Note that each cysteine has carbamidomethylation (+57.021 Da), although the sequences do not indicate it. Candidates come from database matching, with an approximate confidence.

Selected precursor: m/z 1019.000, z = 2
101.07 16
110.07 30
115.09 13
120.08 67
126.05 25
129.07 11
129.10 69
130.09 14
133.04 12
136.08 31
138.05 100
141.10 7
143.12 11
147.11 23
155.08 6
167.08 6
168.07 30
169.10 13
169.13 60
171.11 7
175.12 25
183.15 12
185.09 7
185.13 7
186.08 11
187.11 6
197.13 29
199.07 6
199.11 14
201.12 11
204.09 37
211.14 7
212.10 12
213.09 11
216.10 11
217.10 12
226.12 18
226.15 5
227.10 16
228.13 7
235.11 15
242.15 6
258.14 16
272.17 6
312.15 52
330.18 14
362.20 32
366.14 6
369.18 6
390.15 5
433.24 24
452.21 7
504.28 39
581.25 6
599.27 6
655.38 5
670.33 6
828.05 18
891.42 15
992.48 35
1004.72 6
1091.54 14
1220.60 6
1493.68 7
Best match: FSLPVDGTEVTCQVAASQK
Match confidence: 0.98
Elemental formula: C87H141N23O31S | Explained intensity: 42% | Bond coverage: 10 of 18 | Protein match: Integrin alpha-2 (ITGA2, P17301) | Position in protein: 854-872 | Measured neutral mass: 2035.985 Da | Residues whose order the peaks leave open: F1-S2, L3-V5, D6-T8, C12-V14, S17-Q18
Peak assignments: 101.07: immonium Q | 120.08: immonium F | 129.10: y1-H2O+ | 130.09: y1-NH3+ | 133.04: immonium C(cam) | 147.11: y1+ | 217.10: b2-H2O+ | 235.11: b2+ | 242.15: internal VAA | 258.14: y2-NH3+ | 312.15: internal PVD | 330.18: b3-H2O+ | 362.20: y3+ | 390.15: internal TCQ | 433.24: y4+ | 504.28: y5+ | 891.42: y8+ | 992.48: y9+ | 1091.54: y10+ | 1220.60: y11+ | 1493.68: y14+

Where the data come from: This one is from Homo sapiens. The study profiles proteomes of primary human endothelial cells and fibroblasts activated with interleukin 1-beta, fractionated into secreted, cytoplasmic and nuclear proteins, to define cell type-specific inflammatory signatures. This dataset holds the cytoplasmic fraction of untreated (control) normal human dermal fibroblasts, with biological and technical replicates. Conditions of this sample: material: primary fibroblasts; treatment: untreated control; extract: cytoplasmic fraction; method: LC-MS/MS data-dependent, Q Exactive, label-free. The fragmentation method was HCD.